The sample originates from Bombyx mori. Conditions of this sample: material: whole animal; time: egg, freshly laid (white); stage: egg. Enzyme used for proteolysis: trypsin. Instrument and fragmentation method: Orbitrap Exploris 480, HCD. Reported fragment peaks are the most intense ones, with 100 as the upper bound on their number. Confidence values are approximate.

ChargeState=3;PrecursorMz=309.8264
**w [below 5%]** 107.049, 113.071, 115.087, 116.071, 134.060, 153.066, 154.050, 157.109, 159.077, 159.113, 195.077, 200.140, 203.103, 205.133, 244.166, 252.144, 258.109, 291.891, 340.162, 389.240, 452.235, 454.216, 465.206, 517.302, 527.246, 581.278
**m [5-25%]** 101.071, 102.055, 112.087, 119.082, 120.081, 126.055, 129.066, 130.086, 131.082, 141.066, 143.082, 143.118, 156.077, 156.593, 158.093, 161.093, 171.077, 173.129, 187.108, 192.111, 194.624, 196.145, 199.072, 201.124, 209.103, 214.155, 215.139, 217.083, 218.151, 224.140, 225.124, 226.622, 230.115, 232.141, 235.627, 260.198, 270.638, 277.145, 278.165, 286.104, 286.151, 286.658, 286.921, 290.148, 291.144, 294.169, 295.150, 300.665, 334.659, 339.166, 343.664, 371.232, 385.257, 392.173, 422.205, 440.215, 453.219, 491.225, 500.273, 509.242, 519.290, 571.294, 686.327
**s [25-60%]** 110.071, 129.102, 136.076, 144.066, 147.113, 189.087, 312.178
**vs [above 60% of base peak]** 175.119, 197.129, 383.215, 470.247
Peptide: QLDTSAHR
Certainty: 0.99
Mods: none | Calculated monoisotopic mass: 926.4570 Da | Intensity explained: 51% | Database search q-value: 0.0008 | Measured neutral mass: 926.457 Da | Peptide ends: one end was not made by the enzyme | Residues the ladder does not order: Q1-L2
Interpreted peaks: 470.247 y4, 175.119 y1, 383.215 y3, 312.178 y2, 189.087 TS internal, 110.071 Imm-H, 156.593 y2²⁺, 235.627 y4²⁺, 339.166 b3-H2O, 171.077 TS-H2O internal, 101.071 a1, 286.151 y5²⁺, 571.294 y5, 343.664 y6²⁺, 141.066 SA-H2O internal, 217.083 DT internal, 199.072 DT-H2O internal, 224.140 b2-H2O, 295.150 y2-NH3, 334.659 y6-H2O²⁺, 440.215 b4-H2O, 192.111 y3²⁺, 225.124 b2-NH3, 131.082 SA-CO internal, 112.087 Imm-R-NH3, 209.103 AH internal, 214.155 a2, 686.327 y6, 453.219 y4-NH3, 161.093 TS-CO internal, 277.145 y5-H2O²⁺, 158.093 y1-NH3, 294.169 y2-H2O, 226.622 y4-H2O²⁺, 452.235 y4-H2O, 159.077 SA internal, 527.246 b5-H2O, 157.109 y1-H2O